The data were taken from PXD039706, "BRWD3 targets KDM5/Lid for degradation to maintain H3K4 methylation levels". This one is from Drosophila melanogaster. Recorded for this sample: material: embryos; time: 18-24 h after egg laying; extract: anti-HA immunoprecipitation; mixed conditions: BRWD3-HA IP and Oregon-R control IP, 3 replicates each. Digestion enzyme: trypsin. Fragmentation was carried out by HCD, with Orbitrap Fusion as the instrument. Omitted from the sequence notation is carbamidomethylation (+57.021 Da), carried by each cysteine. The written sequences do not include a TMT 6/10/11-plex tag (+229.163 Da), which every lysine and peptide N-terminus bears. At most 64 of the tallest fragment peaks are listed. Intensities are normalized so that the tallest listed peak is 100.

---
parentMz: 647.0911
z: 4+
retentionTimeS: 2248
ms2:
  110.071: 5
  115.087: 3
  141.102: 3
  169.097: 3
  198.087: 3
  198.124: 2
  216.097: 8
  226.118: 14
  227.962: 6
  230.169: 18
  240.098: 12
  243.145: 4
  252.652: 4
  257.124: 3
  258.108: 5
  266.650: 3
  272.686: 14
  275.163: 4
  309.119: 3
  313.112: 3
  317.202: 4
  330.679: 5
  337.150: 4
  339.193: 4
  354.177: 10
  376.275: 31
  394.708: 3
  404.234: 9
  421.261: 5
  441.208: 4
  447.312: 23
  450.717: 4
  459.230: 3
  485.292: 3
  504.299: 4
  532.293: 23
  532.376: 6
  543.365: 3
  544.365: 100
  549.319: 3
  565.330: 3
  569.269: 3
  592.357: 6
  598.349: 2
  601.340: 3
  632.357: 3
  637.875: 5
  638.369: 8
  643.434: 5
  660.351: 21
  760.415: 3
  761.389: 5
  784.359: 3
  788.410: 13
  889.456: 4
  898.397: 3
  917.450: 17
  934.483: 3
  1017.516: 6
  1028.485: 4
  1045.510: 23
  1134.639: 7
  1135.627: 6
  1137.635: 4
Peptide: SSQQQEQPQQSQSQNVPAK - near certain
Chemical formula: C101[13C]8H179N31[15N]2O39; Theoretical neutral mass: 2584.3247 Da; Precursor error: +4.1 ppm; Explained intensity: 75%; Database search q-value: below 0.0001; Protein: Krueppel homolog 2 (Kr-h2, Q9V447); Taxon: Drosophila melanogaster; Observed mass: 2584.335 Da; Residues whose order the peaks leave open: P8-N15
Peak annotations: PA-CO internal at 141.102, PA internal at 169.097, SQ-H2O internal at 198.087, QP-CO internal at 198.124, SQ internal at 216.097, QP internal at 226.118, tag ion at 230.169, QE-H2O internal at 240.098, QQ internal at 257.124, QE internal at 258.108, y3++ at 272.686, b1 at 317.202, QPQ internal at 354.177, y1 at 376.275, b2 at 404.234, PQQS internal at 441.208, y2 at 447.312, a3 at 504.299, b3 at 532.293, y3 at 544.365, PQQSQ internal at 569.269, a4 at 632.357, y4 at 643.434, b4 at 660.351, a5 at 760.415, b5 at 788.410, a6 at 889.456, b6 at 917.450, a7 at 1017.516, b7-NH3 at 1028.485, b7 at 1045.510